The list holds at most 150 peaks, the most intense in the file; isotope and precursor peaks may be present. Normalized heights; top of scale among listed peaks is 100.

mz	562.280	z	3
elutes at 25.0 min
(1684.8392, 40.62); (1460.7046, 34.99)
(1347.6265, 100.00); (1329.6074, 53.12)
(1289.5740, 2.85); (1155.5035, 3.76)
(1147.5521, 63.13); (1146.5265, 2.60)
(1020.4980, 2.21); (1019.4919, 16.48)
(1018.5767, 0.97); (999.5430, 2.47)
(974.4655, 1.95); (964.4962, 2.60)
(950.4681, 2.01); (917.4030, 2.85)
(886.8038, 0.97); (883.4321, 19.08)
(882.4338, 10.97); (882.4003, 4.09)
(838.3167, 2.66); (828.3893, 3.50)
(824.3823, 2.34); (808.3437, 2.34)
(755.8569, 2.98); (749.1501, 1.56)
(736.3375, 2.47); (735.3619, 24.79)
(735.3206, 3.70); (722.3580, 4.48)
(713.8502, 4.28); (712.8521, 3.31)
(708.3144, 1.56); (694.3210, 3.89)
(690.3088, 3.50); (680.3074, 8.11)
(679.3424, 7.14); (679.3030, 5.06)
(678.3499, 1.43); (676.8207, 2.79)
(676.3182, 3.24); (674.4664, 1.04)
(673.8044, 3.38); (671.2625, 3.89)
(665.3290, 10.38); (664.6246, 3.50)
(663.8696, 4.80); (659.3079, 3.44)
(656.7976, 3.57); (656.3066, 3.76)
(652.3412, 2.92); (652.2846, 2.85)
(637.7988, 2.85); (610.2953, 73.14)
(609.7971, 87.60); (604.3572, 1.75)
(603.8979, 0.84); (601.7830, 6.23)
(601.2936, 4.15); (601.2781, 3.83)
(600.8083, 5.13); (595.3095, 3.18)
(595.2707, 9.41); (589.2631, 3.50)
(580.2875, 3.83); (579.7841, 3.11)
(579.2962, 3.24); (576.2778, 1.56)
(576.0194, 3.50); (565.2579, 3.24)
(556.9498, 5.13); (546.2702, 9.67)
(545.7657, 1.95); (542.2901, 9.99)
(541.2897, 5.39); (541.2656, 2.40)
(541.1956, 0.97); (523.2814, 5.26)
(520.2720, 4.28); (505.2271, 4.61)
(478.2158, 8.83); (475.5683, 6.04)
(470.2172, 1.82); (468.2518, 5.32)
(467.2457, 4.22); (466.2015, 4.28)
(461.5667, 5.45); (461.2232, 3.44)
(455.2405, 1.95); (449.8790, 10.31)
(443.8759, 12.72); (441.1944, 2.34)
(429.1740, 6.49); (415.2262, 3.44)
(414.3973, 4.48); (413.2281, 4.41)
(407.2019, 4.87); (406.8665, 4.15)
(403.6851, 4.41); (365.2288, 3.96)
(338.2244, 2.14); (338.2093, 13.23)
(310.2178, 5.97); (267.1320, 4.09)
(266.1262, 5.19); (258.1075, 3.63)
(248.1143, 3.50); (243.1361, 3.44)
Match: (pyro)-QLLEAGAHFGHQTHR 0.99
Modified residues: cyclisation to pyroglutamate on the N-terminus | Backbone bonds with an ion: 12 of 14 | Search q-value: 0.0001 | Protein match: Small ribosomal subunit protein uS2 (rpsB, B8GWS3) | Organism: Caulobacter vibrioides | Measured neutral mass: 1683.818 Da | Order not shown by the fragments: Q1-L2, T13-H14
Ions assigned:
243.1361 → internal LE
258.1075 → internal EAG
266.1262 → internal HQ
310.2178 → a3
338.2093 → b3
413.2281 → y3
449.8790 → y12(3+)
467.2457 → b4
470.2172 → internal FGHQ
520.2720 → b5-H2O
523.2814 → y4-H2O
541.2897 → y4
545.7657 → y9(2+)
595.3095 → b6
601.2781 → y11-NH3(2+)
609.7971 → y11(2+)
610.2953 → y11(2+)+i
678.3499 → y5
722.3580 → y13-NH3(2+)
735.3619 → y6
755.8569 → b14(2+)
882.4338 → y7
950.4681 → b9
1019.4919 → y8
1020.4980 → y8+i
1147.5521 → y10
1329.6074 → y12-H2O
1347.6265 → y12
1460.7046 → y13
1684.8392 → precursor

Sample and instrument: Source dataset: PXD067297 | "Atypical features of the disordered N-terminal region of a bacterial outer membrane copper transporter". Sampled organism(s): Caulobacter vibrioides NA1000. Proteolytic enzyme: trypsin. Mass spectrometer used: timsTOF Pro.